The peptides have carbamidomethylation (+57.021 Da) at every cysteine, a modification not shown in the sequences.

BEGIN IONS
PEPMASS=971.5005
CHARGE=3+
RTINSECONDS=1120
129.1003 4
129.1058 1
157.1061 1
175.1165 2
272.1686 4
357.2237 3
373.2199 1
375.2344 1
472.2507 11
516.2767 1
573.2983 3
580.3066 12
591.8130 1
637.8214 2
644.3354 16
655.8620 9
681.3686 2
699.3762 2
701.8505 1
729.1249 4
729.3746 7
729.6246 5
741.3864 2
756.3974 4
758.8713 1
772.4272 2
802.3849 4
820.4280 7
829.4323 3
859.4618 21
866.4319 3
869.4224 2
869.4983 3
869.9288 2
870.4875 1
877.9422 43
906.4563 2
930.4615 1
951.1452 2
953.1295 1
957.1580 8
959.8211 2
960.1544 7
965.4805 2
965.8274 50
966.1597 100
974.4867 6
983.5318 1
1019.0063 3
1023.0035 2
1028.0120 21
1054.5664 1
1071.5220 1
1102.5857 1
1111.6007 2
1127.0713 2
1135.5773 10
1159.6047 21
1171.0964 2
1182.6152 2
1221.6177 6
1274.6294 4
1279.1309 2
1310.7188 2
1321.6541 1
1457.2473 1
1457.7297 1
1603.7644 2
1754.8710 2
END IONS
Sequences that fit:
#1 SIRDTPAKNAQKSNQNGKDSKPSSTPR: 99%
Mods: none
Elemental formula: C118H202N42O44
Calculated mass: 2911.4860 Da
Protein match: Nucleophosmin (NPM1, P06748)
Residues: 195-221
Species: Homo sapiens
Identified fragments: 966.1597 (parent-NH3^3 isotope); 965.8274 (parent-NH3^3); 1159.6047 (y11); 859.4618 (y8); 644.3354 (y6); 580.3066 (y11^2); 472.2507 (b4); 655.8620 (b12^2); 820.4280 (b15^2); 974.4867 (y9); 272.1686 (y2); 756.3974 (b14^2); 357.2237 (b3); 1019.0063 (b19-NH3^2); 573.2983 (b5); 965.4805 (y18^2); 1310.7188 (b12); 772.4272 (y7); 1182.6152 (b11); 699.3762 (b13^2); 741.3864 (b7); 175.1165 (y1); 373.2199 (y3); 1054.5664 (b10); 983.5318 (b9); 1102.5857 (y10); 591.8130 (b11^2)

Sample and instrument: Source organism: Homo sapiens. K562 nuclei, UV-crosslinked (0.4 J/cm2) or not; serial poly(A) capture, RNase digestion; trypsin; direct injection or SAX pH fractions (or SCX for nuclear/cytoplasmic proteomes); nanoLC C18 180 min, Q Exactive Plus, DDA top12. The protease here was trypsin. Ions fragmented via HCD.